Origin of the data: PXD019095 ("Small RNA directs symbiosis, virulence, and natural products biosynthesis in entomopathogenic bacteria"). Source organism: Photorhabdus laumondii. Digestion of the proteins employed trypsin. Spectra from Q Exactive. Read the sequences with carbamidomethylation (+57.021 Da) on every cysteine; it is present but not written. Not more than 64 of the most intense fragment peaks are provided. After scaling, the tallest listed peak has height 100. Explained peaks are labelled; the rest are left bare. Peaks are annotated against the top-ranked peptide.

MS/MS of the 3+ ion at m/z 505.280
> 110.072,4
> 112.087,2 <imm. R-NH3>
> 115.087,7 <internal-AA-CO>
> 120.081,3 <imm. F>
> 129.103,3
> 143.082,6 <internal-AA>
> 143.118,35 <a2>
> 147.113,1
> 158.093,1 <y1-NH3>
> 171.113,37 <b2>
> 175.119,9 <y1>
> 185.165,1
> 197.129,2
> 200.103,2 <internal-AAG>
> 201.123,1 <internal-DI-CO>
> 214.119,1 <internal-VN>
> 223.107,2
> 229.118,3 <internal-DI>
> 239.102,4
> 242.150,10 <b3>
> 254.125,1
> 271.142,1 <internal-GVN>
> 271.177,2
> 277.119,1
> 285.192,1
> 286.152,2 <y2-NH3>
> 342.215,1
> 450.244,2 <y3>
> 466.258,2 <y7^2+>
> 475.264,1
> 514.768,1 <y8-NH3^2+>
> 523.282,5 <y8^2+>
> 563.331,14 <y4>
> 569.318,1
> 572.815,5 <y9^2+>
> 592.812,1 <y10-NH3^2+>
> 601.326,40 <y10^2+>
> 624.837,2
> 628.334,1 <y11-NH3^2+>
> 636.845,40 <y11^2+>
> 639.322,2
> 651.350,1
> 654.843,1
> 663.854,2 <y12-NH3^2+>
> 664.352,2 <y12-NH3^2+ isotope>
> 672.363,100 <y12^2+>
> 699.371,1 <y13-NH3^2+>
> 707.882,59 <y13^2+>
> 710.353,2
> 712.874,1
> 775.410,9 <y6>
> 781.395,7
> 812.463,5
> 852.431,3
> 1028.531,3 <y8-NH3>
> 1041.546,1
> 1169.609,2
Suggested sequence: VAAAGVNRPDIFQR - almost certain
Modifications: none
Intensity explained: 89%
Cleavages seen: 11 of 13
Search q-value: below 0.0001
Protein match: Zinc-binding dehydrogenase (GPY51_04005, A0A6L9JMU7)
Location: 45-58
Protein's organism: Photorhabdus laumondii
Residues the ladder does not order: P9-D10, F12-Q13